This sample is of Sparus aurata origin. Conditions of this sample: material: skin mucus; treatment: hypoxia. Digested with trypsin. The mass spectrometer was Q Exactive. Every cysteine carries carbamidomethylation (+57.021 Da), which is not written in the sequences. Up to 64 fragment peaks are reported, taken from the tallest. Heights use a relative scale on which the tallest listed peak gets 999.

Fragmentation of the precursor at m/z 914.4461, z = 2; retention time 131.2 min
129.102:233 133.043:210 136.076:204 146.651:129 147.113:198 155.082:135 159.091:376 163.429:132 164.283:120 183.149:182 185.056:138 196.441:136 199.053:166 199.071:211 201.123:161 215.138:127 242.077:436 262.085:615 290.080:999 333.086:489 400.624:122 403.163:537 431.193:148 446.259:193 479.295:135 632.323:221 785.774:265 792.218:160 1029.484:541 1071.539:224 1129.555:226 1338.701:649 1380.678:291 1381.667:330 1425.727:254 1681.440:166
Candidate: CEISPLVSYFGEGLEK (confidence 90%)
PTMs: only the fixed ones
Molecular formula: C82H126N18O27S
Theoretical neutral mass: 1826.8761 Da
Error: +0.9 ppm
Explained intensity: 51%
Bonds covered: 7 of 15
Source protein: UDP-N-acetylglucosamine pyrophosphorylase 1, like 1 (UAP1L1, A0A671YFM0)
Protein positions: 463-478
Measured neutral mass: 1826.878 Da
Fragment assignments: 290.080 b2; 1338.701 y12; 262.085 a2; 1029.484 y9; 403.163 b3; 1425.727 y13; 129.102 y1-H2O; 632.323 y6; 133.043 a1; 136.076 Y immonium; 147.113 y1; 446.259 y4; 201.123 IS internal